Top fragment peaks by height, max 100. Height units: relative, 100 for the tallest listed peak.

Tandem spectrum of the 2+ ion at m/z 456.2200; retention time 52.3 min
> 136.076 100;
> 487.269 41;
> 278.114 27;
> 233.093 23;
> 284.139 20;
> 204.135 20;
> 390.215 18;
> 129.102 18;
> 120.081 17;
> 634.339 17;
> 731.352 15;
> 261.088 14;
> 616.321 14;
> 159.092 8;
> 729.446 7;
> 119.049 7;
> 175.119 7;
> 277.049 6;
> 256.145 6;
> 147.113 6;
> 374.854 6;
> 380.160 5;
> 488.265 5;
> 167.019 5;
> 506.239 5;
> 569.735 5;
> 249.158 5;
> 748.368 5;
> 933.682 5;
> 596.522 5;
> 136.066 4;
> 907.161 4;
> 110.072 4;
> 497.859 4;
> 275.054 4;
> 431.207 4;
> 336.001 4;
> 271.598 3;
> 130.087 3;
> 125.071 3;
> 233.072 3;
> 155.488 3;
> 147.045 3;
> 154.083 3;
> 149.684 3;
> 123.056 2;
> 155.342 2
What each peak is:
- 136.076: immonium Y
- 487.269: y4
- 278.114: b2
- 284.139: int(PW)
- 204.135: y2
- 390.215: y3
- 129.102: y1-H2O
- 120.081: immonium F
- 634.339: y5
- 731.352: y6-NH3
- 261.088: b2-NH3
- 159.092: immonium W
- 256.145: int(PW-CO)
- 147.113: y1
- 431.207: int(FPW)
- 130.087: y1-NH3
Top hit: YNFPWGK
Match confidence: 0.90
Modifications: none
Share of listed intensity explained: 67%
From protein: DNA polymerase subunit gamma-2 (POLG2, Q9UHN1)

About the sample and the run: This one is from Homo sapiens. For these spectra the fragmentation method was HCD.